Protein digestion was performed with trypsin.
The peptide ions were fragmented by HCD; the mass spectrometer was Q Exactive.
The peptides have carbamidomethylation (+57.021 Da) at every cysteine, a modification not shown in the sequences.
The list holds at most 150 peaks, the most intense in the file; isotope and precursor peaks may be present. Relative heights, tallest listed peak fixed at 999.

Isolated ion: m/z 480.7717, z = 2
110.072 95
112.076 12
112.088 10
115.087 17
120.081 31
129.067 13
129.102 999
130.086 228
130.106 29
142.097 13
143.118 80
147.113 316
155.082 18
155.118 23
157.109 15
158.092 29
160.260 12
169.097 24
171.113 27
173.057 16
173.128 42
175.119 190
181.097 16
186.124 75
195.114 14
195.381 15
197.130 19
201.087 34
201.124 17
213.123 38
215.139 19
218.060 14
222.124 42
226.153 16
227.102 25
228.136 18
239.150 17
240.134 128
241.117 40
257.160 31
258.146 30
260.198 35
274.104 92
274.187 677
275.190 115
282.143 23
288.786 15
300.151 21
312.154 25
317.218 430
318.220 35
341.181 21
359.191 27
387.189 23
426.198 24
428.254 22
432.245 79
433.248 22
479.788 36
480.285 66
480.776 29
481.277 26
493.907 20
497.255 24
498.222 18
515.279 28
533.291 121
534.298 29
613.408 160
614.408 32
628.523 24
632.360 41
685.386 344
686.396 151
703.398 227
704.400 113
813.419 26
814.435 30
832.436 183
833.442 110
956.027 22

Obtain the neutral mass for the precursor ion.
959.529 Da, calculated as (m/z − 1.00728) × 2.

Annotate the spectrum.
147.11  y1 +K
260.20  y2 +L
317.22  y3 +G
432.25  y4 +D
533.29  y5 +T
632.36  y6 +V
703.40  y7 +A
832.44  y8 +E
258.15  b2 +KE
428.25  b4 +AV
814.44  b8
129.10  y1-H2O
130.09  y1-NH3
515.28  y5-H2O
685.39  y7-H2O
240.13  b2-H2O
241.12  b2-NH3
312.15  b3-NH3
143.12  internal AV-CO
171.11  internal AV
173.06  internal DG
173.13  internal VT-CO
201.09  internal EA
201.12  internal VT
274.10  internal TDG
387.19  internal AVTD
130.11  y1-H2O M+1
318.22  y3 M+1
433.25  y4 M+1
534.30  y5 M+1
686.40  y7-H2O M+1
704.40  y7 M+1
833.44  y8 M+1

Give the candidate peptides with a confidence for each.
KEAVTDGLK
Confidence: firm, 99%
Also possible: none found

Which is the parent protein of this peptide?
DNA repair protein RAD52 homolog (RAD52, P43351), residues 144 to 152.